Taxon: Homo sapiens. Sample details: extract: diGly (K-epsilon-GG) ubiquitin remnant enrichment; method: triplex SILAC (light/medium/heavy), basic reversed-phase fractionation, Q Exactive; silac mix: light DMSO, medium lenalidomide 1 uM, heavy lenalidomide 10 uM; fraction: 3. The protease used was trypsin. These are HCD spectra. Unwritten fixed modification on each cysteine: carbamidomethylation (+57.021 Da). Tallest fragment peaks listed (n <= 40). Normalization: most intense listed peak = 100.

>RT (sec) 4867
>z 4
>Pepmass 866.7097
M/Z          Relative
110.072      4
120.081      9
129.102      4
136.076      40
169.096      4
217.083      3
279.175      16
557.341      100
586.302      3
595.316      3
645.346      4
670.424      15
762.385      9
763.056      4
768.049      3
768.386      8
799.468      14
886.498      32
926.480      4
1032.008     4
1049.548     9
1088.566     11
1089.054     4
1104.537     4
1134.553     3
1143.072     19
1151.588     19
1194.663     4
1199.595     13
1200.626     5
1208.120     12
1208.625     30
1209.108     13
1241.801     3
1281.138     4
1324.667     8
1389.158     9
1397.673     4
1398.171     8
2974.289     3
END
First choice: QSLLHHLCSLVLQTRPESSDLYSEIPALTR
Confidence: fairly high, 90%
Modifications: only the fixed ones | Molecular formula: C151H247N43O48S | Taxon: Homo sapiens | Neutral mass: 3462.810 Da | Order not shown by the fragments: Q1-S9, Q13-D20, P26-R30
Fragment assignments:
* 557.341 = y5
* 279.175 = y5 2+
* 670.424 = y6
* 799.468 = y7
* 886.498 = y8
* 1049.548 = y9
* 1032.008 = y18 2+
* 1088.566 = y19 2+
* 1194.663 = y21 2+
* 595.316 = b10 2+
* 1151.588 = b20 2+
* 768.049 = b20 3+
* 1208.120 = b21 2+
* 1397.673 = b24 2+
* 586.302 = b10-H2O 2+
* 1143.072 = b20-NH3 2+
* 1199.595 = b21-NH3 2+
* 1281.138 = b22-NH3 2+
* 1324.667 = b23-NH3 2+
* 1389.158 = b24-NH3 2+
* 169.096 = PA internal
* 217.083 = ES internal
* 110.072 = Imm-H
* 136.076 = Imm-Y
* 768.386 = b20 3+ isotope
* 1208.625 = b21 2+ isotope
* 1398.171 = b24 2+ isotope